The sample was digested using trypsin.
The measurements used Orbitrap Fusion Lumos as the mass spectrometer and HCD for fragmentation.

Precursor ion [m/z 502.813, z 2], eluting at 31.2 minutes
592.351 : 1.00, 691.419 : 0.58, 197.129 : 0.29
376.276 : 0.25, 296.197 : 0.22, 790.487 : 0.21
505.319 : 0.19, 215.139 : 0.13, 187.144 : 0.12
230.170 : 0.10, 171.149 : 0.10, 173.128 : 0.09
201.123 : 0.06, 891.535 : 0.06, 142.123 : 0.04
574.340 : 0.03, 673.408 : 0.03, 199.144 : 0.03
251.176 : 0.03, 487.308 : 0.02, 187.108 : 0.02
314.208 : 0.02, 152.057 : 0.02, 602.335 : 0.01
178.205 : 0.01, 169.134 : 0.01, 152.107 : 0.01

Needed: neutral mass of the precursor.
Applying (m/z − 1.00728) × 2 yields 1003.611 Da.

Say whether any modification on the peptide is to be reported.
Yes (a TMT 6/10/11-plex tag on K7).

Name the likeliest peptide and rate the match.
1. SIIVDTK(+229.16) - highly likely

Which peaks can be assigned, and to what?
{"173.128": "a2", "201.123": "b2", "230.170": "intact tag", "296.197": "b3-H2O", "314.208": "b3", "376.276": "y1", "574.340": "y3-H2O", "592.351": "y3", "673.408": "y4-H2O", "691.419": "y4"}

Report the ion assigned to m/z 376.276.
The ion at m/z 376.276 is y1, corresponding to the last residue (K), charge 1+.

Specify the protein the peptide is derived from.
Prolow-density lipoprotein receptor-related protein 1 (Lrp1, Q91ZX7), residues 3182 to 3188.

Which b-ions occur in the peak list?
b2 and b3.

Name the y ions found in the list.
y1, y3 and y4.